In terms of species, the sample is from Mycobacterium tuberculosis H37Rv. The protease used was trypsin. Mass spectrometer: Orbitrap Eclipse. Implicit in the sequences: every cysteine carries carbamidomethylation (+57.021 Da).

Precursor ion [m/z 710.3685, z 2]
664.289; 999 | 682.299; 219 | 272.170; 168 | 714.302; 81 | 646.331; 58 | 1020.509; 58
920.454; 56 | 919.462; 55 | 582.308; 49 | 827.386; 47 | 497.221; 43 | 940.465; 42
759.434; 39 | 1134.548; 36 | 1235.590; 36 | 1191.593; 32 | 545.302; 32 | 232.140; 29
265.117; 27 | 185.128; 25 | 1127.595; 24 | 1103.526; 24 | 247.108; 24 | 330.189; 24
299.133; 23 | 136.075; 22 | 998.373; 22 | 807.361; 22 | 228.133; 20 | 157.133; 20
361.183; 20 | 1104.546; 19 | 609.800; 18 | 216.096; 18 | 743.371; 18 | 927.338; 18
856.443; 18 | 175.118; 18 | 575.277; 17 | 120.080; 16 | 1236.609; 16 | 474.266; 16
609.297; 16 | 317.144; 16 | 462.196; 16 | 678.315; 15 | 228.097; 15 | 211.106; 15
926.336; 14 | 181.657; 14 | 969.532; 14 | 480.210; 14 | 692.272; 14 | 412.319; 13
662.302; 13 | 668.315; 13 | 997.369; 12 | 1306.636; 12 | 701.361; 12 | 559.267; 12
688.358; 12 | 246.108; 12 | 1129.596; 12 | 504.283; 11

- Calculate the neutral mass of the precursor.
  1418.722 Da [(m/z − 1.00728) × 2].

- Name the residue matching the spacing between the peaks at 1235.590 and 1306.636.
  A difference of 71.046 is observed; it matches alanine (A), residue mass 71.037.

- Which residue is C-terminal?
  Arginine, R.

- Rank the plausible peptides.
  IATNTCLTALEGR, 99%

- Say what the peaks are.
  y_9 1020.51, y_8 919.46, y_7 759.43, y_10 1134.55, y_11 1235.59, y_5 545.30, y_2 232.14, b_2 185.13, a_2 157.13, y_3 361.18, y_11-18^2+i 609.80, y_1 175.12, y_4 474.27, y_11-18^2 609.30, y_12 1306.64, p-18^2 701.36, y_10-17^2 559.27
Likely interfering peptide: SGTAYLLPDDDPR [z=2] - b_3 246.11, y_2 272.17, b_4 317.14, b_5 480.21, y_6 714.30, y_7 827.39, y_8 940.47, y_9 1103.53